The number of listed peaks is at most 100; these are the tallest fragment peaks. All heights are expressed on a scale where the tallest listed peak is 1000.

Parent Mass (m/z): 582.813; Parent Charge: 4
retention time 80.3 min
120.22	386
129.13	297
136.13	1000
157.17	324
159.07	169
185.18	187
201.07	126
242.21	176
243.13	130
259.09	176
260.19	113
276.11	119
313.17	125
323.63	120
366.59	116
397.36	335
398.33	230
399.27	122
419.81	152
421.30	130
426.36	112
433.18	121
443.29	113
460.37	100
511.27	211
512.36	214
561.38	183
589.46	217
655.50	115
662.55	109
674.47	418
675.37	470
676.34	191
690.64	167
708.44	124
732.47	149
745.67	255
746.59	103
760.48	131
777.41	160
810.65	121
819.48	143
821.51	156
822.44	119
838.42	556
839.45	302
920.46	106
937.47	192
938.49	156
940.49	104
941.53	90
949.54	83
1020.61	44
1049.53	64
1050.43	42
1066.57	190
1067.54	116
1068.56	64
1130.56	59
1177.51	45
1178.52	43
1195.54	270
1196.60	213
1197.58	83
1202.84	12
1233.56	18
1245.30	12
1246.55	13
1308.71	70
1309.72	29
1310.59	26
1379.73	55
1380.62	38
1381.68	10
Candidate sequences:
1. LKGVIYFQAIEEVYYDHLK (99%)
PTMs: none
Molecular formula: C112H166N24O30
Matched intensity: 57%
Bond coverage: 13 of 18
Species: Mus musculus
Observed mass: 2327.223 Da
Order not fixed by the main ion series: L1-K2, G3-Y6, L18-K19
Fragment ions: 136.13 imm(Y), 838.42 y6, 675.37 y5, 674.47 b6, 120.22 imm(F), 397.36 y3, 839.45 y6 iso1, 129.13 y1-H2O, 1195.54 y9, 589.46 y9-H2O++, 512.36 y4, 1196.60 y9 iso1, 511.27 b5 or b9++, 937.47 y7, 676.34 y5 iso1, 1066.57 y8, 242.21 b2, 821.51 b7, 419.81 y6++, 1067.54 y8 iso1, 260.19 y2, 920.46 y7-NH3, 949.54 b8, 1308.71 y10, 1049.53 y8-NH3, 1379.73 y11, 1177.51 y9-H2O, 1020.61 b9, 1050.43 y8-NH3 iso1, 1380.62 y11 iso1, 1309.72 y10 iso1

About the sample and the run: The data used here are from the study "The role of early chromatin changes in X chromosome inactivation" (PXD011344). Taxon: Mus musculus. The sample: strain: TX1072 female embryonic stem cell line or derived clone; material: embryonic stem cell nuclear extract; extract: anti-FLAG immunoprecipitation, on-bead digest. The proteins underwent trypsin digestion. Acquisition: HCD on Orbitrap Fusion. Fragments were measured at unit resolution, so match them within 0.5 m/z.